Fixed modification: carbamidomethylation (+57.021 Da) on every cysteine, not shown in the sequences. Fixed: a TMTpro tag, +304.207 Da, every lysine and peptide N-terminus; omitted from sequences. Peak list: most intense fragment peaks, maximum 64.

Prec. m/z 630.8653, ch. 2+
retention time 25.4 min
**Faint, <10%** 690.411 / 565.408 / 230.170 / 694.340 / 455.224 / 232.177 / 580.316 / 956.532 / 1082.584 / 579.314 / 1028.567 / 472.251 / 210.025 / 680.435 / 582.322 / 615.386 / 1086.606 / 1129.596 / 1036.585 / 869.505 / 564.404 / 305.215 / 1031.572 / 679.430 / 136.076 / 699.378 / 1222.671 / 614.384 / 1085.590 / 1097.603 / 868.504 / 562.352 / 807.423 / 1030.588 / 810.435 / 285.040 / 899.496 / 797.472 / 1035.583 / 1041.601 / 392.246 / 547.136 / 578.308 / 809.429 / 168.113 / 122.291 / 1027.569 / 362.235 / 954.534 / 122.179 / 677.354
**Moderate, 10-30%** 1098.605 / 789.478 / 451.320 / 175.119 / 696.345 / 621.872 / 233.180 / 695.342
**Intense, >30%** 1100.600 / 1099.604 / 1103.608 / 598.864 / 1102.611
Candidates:
1. GSLGAVPAER - 0.90
Formula: C48[13C]7H94N14[15N]2O17
Mass error: +0.2 ppm
Bonds covered: 5 of 9
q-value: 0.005
Precursor neutral mass: 1259.716 Da
Order taken from the database: S2-L3, G4-A5, P7-E9
Peak assignments:
| m/z | ion |
|---|---|
| 175.119 | y1 |
| 305.215 | tag ion |
| 362.235 | b1 |
| 455.224 | y4-NH3 |
| 472.251 | y4 |
| 562.352 | b3 |
| 690.411 | b5 |
| 699.378 | y7 |
| 789.478 | b6 |
| 899.496 | y9 |
| 1086.606 | b9 |

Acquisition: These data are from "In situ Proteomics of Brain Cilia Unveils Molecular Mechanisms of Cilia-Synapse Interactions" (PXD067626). The sample analysed here came from Mus musculus. Sample details: extract: streptavidin-enriched biotinylated proteins; fraction: fraction 4. The proteins underwent trypsin digestion. Acquired with HCD fragmentation.